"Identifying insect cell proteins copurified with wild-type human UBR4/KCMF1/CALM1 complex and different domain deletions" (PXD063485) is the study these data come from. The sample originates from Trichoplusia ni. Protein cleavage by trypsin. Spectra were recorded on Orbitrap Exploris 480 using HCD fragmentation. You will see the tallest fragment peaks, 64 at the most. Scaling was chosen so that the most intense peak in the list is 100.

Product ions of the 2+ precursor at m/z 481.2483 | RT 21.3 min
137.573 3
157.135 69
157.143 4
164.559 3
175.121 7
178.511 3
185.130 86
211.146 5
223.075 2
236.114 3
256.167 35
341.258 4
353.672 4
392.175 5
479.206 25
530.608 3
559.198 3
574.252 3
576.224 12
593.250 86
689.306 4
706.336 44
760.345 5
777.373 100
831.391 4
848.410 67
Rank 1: IAAINSC(+57.02)GR
Assignment confidence: confident, 99%
Formula: C38H68N14O13S
Monoisotopic mass: 960.4811 Da
Mass error: +1.0 ppm
Share of listed intensity explained: 94%
Bond coverage: 7 of 8
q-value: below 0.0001
Protein match: Host cell factor 1-like (LOC113493003, A0A7E5VE77)
Organism: Trichoplusia ni
Precursor neutral mass: 960.482 Da
Stretches of unproven order: C7-G8
Ions assigned:
- y7, 777.373
- y5, 593.250
- b2, 185.130
- a2, 157.135
- y8, 848.410
- y6, 706.336
- b3, 256.167
- y4, 479.206
- y5-NH3, 576.224
- y1, 175.121
- y7-NH3, 760.345
- y3, 392.175
- y6++, 353.672
- y6-NH3, 689.306
- y8-NH3, 831.391